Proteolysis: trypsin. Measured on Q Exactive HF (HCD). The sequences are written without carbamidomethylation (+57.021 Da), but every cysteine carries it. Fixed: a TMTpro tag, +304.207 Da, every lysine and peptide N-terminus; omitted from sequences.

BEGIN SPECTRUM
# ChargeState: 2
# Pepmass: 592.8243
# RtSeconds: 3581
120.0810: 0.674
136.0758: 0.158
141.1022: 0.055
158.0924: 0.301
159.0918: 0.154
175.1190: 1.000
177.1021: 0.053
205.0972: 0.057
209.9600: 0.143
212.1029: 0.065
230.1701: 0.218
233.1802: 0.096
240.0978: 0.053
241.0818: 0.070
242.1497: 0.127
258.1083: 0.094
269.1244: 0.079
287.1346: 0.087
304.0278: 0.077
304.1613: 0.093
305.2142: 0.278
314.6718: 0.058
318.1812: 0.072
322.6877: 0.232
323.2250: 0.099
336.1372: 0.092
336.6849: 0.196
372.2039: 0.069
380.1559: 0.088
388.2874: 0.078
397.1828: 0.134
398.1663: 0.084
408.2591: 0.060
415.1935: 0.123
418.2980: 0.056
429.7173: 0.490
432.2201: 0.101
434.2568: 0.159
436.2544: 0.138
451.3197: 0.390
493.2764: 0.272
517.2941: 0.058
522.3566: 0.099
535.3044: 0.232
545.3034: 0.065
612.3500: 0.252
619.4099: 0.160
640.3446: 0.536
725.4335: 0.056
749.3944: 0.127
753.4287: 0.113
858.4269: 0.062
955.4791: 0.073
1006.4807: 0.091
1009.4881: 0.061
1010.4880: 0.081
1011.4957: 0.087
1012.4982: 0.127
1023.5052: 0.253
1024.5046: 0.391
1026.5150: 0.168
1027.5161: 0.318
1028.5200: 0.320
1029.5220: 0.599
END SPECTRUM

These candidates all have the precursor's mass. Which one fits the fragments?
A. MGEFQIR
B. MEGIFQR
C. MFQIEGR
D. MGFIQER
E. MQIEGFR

D
Matched fragment ions of the b and y series: 4 for A, 3 for B, 3 for C, 9 for D and 3 for E.

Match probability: 99%
Fragment assignments:
120.0810: Imm-F
158.0924: y1-17
175.1190: y1
287.1346: y2-17
304.1613: y2
305.2142: tag ion
318.1812: int GFI
408.2591: a1
415.1935: y3-17
432.2201: y3
436.2544: b1
493.2764: b2
545.3034: y4
612.3500: a3
640.3446: b3
725.4335: a4
749.3944: y6
753.4287: b4